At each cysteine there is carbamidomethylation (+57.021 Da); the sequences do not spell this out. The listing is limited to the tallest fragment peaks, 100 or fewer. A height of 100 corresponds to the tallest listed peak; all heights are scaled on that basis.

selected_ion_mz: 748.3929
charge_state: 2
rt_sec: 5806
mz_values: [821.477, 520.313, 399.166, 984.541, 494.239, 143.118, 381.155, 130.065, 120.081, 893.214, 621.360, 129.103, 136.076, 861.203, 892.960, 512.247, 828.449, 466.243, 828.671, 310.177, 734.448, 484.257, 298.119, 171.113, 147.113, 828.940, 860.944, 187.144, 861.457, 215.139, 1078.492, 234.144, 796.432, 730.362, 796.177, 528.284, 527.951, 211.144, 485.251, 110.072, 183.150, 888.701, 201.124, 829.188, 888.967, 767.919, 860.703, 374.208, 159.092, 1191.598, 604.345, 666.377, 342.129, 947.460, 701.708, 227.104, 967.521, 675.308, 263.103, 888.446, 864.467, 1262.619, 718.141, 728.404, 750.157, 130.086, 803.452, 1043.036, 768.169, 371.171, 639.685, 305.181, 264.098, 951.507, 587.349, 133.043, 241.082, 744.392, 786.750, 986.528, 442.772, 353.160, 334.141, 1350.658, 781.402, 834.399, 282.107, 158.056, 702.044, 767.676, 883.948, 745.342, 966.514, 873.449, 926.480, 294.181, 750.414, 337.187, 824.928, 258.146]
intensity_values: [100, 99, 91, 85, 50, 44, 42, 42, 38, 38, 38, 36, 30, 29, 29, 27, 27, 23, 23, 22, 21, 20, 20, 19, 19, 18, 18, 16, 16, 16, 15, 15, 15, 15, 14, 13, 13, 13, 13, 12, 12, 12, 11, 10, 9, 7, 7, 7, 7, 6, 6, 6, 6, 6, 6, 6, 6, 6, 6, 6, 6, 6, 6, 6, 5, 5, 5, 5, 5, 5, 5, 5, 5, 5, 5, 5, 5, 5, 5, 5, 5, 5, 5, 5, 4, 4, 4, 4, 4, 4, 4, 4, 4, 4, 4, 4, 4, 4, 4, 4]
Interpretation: (pyro)-QWTLYSLTPLYK (prob. 0.99)
Modifications: cyclisation to pyroglutamate on the N-terminus
Precursor error: -3.1 ppm
Bonds covered: 9 of 11
Source protein: Centromere protein L (CENPL, Q8N0S6)
Taxon: Homo sapiens
Precursor neutral mass: 1494.771 Da
Assignments: 129.103: y1-H2O, 130.086: y1-NH3, 136.076: immonium Y, 147.113: y1, 159.092: immonium W, 183.150: internal-PL-CO, 187.144: internal-TL-CO, 201.124: internal-SL, 211.144: internal-PL, 215.139: internal-TL, 298.119: b2, 310.177: y2, 371.171: a3, 374.208: internal-PLY, 381.155: b3-H2O, 399.166: b3, 484.257: y8-NH3 2+, 494.239: b4-H2O, 512.247: b4, 520.313: y4, 621.360: y5, 675.308: b5, 734.448: y6, 821.477: y7, 967.521: y8-NH3, 984.541: y8

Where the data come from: Origin (species): Homo sapiens. Experimental condition: strain: U2OS; treatment: hydroxyurea; time: 24 h; extract: His10-SUMO-2 conjugate purification (denaturing). Digest: trypsin. Precursor fragmentation: HCD.